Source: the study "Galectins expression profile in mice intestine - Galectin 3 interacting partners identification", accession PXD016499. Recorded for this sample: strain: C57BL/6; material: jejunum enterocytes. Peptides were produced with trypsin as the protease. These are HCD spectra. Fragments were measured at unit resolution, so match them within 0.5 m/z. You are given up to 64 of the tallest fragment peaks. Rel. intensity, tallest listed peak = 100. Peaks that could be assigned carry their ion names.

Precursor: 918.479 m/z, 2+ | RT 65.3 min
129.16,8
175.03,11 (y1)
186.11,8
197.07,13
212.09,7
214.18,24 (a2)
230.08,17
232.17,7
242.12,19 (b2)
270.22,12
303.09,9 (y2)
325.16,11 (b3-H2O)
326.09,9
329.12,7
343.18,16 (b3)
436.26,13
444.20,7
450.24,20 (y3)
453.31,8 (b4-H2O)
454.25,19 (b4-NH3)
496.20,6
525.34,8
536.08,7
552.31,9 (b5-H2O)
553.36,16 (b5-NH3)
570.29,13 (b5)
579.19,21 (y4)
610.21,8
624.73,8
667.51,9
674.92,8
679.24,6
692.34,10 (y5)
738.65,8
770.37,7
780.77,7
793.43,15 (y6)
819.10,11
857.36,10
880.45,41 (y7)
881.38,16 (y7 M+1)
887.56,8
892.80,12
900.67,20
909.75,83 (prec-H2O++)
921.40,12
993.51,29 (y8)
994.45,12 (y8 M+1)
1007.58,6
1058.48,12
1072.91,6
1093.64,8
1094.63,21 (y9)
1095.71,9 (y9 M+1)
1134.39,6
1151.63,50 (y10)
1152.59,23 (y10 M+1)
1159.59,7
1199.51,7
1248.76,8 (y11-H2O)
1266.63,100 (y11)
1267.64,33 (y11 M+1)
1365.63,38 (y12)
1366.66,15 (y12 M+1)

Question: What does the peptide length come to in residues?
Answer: 16 residues.

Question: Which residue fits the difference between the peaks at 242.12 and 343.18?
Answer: Gap: 101.06 | Match: threonine (T) | Residue mass: 101.05

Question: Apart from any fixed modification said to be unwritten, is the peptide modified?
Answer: No, none.

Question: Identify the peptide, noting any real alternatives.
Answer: QLTQVDGTLSTIEFQR
Match probability: 0.99

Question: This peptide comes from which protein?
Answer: Charged multivesicular body protein 4c (Chmp4c, Q9D7F7), residues 78 to 93.

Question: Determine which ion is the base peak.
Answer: The peak at m/z 1266.63 is the ion y11, which here means the last 11 residues (DGTLSTIEFQR), charge 1+.

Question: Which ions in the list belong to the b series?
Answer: b2, b3 and b5.